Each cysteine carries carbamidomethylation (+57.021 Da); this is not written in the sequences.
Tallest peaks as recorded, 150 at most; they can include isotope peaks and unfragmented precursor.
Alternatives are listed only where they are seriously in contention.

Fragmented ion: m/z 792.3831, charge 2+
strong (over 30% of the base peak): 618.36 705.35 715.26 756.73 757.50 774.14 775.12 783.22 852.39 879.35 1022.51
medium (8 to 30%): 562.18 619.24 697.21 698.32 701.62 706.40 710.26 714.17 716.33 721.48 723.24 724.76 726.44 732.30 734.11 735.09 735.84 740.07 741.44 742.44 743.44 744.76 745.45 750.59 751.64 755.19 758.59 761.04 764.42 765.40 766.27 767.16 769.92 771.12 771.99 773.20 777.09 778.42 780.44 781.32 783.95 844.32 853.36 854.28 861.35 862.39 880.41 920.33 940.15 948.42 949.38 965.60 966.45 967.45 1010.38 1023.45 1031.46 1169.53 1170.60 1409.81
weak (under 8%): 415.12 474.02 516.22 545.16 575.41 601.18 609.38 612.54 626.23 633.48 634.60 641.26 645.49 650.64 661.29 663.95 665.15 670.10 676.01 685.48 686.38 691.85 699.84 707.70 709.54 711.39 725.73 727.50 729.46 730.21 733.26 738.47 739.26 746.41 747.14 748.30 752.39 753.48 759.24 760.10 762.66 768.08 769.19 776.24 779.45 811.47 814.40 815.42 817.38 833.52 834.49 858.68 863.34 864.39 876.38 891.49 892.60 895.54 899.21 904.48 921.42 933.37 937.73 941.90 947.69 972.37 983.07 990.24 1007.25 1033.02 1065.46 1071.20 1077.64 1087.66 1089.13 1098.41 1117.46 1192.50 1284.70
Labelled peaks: y5 (618.36) | y6 (705.35) | y7 (852.39) | y8 (965.60) | y9 (1022.51) | y10 (1169.53) | y11 (1284.70) | b5 (415.12) | b6 (562.18) | b8 (732.30) | b9 (879.35) | b10 (966.45) | b6-NH3 (545.16) | b7-H2O (601.18) | b8-NH3 (715.26) | b9-H2O (861.35) | b9-NH3 (862.39) | b10-H2O (948.42) | parent-H2O²⁺ (783.22) | y6+i (706.40) | b8-NH3+i (716.33) | b8+i (733.26) | y7+i (853.36) | b9-NH3+i (863.34) | b9+i (880.41) | b10+i (967.45) | y9+i (1023.45) | y10+i (1170.60)
Peptide matches:
* GGANDFGLFSPQFAR (prob. 99%)
Modifications: none
Elemental formula: C72H102N20O21
Precursor error: -0.8 ppm
Cleavages seen: 7 of 14
Order taken from the database: G1-N4, P11-R15

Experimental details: Digestion was done with trypsin. Peptides were fragmented with CID. Fragment tolerance: 0.5 m/z.